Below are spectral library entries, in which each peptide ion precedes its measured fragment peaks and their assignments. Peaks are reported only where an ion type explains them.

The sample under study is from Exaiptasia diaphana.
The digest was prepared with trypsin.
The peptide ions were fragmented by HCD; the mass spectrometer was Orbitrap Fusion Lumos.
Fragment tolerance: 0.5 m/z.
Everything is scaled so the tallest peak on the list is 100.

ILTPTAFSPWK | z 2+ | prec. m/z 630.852
120.11 [33] "immonium F",
129.11 [68] "y1-18",
147.10 [18] "y1",
159.03 [18] "immonium W",
199.20 [82] "a2",
227.20 [74] "b2",
328.27 [24] "b3",
333.25 [22] "y2",
430.30 [39] "y3",
431.28 [16] "y3 isotope",
467.46 [56] "y8(2+)",
517.36 [43] "y4",
664.46 [22] "y5",
735.35 [28] "y6",
836.44 [29] "y7",
837.49 [13] "y7 isotope",
933.56 [100] "y8",
934.58 [52] "y8 isotope",
1034.56 [40] "y9",
1035.59 [28] "y9 isotope"
How sure: 99%

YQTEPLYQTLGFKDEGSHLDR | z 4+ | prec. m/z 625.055
120.13 [31] "immonium F",
136.15 [100] "immonium Y",
175.18 [36] "y1",
292.15 [35] "b2",
602.48 [19] "y10(2+)",
687.57 [39] "y12(2+)",
699.42 [32] "b18(3+)",
702.49 [57] "y18(3+)",
715.42 [20] "b6-17",
738.20 [52] "y13(2+)",
813.46 [21] "y7",
843.37 [19] "b14(2+)",
883.69 [61] "y15(2+)",
928.46 [31] "y8",
988.77 [54] "y17(2+)"
How sure: 99%

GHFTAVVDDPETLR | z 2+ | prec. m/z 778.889
175.14 [7] "y1",
195.14 [7] "b2",
342.21 [3] "b3",
500.32 [2] "y4-18",
598.45 [4] "y5-17",
613.39 [2] "b6",
615.45 [10] "y5",
616.42 [3] "y5 isotope",
769.49 [100] "precursor-18(2+)",
944.53 [3] "y8",
945.53 [2] "y8 isotope",
1043.58 [2] "y9",
1215.69 [2] "y11"
How sure: 90%

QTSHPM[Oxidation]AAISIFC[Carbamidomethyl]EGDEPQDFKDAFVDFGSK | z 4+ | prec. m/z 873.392
120.15 [100] "immonium F",
129.14 [59] "y1-18",
291.22 [30] "y3",
385.26 [28] "b7(2+)",
438.30 [56] "y4",
553.35 [32] "y5",
840.42 [37] "b8",
865.61 [58] "y15(2+)",
870.37 [29] "y8",
936.53 [29] "b9-17",
951.70 [72] "y17(2+)",
985.54 [36] "y9",
1016.29 [57] "y18(2+)",
1040.57 [33] "b10",
1095.89 [46] "y19(2+)",
1135.56 [28] "b11-18",
1153.64 [31] "b11",
1169.70 [46] "y20(2+)",
1260.67 [30] "y11"
How sure: 98%

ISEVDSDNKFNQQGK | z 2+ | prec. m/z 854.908
330.53 [61] "b3",
332.56 [35] "y3",
429.60 [20] "b4",
460.52 [21] "y4",
482.63 [15] "y8(2+)",
574.61 [83] "y5",
575.60 [24] "y5 isotope",
583.73 [42] "y10(2+)",
641.18 [41] "y11(2+)",
690.49 [49] "y12(2+)",
704.54 [17] "y6-17",
721.58 [83] "y6",
722.63 [20] "y6 isotope",
746.38 [38] "b7",
754.92 [29] "y13(2+)",
798.52 [60] "y14(2+)",
849.64 [33] "y7",
946.60 [23] "y8-17",
963.66 [61] "y8",
964.64 [24] "y8 isotope",
1061.61 [16] "y9-17",
1078.65 [38] "y9",
1135.64 [19] "b10",
1148.67 [24] "y10-17",
1165.69 [71] "y10",
1166.66 [33] "y10 isotope",
1263.67 [41] "y11-17",
1264.67 [23] "y11-17 isotope",
1280.72 [100] "y11",
1281.69 [52] "y11 isotope",
1379.75 [27] "y12",
1380.73 [15] "y12 isotope"
How sure: 99%